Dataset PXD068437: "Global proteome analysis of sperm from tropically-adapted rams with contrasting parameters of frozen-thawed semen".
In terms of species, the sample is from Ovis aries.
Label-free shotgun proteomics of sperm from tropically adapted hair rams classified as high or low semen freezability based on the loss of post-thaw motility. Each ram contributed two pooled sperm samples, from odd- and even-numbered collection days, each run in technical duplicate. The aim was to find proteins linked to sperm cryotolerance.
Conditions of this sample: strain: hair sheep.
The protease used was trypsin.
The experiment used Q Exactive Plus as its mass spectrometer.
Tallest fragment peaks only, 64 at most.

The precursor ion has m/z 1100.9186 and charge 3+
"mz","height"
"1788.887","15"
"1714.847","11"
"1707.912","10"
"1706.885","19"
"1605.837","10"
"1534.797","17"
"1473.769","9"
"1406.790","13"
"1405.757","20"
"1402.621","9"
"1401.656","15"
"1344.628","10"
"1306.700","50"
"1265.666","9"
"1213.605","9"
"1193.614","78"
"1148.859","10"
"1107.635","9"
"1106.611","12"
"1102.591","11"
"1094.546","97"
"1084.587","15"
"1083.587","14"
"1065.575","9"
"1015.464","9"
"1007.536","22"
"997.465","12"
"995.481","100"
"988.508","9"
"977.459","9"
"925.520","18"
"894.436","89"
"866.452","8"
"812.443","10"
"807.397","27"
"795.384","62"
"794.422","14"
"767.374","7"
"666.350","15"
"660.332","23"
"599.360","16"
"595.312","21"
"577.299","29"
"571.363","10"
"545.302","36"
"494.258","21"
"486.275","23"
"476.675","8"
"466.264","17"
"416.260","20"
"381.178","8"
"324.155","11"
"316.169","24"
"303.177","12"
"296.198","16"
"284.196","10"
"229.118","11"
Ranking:
* MAILGLGSSIGTPPEGITAEVLVVTSFDELQR: 0.99
Modifications: none
Elemental formula: C146H242N36O48S
Precursor error: +0.5 ppm
Matched intensity: 69%
Peak annotations: 229.118 [int EV], 284.196 [int ILG], 303.177 [y2], 316.169 [b3], 324.155 [int PPE], 381.178 [int PPEG], 416.260 [y3], 486.275 [b5], 494.258 [int PPEGI], 545.302 [y4], 571.363 [a6], 595.312 [int PPEGIT], 599.360 [b6], 660.332 [y5], 794.422 [y14-H2O++], 807.397 [y6], 812.443 [b9-H2O], 894.436 [y7], 925.520 [b10-H2O], 977.459 [y8-H2O], 995.481 [y8], 1083.587 [b12-H2O], 1084.587 [b12-H2O M+1], 1094.546 [y9], 1193.614 [y10], 1306.700 [y11], 1405.757 [y12], 1534.797 [y13], 1605.837 [y14], 1706.885 [y15]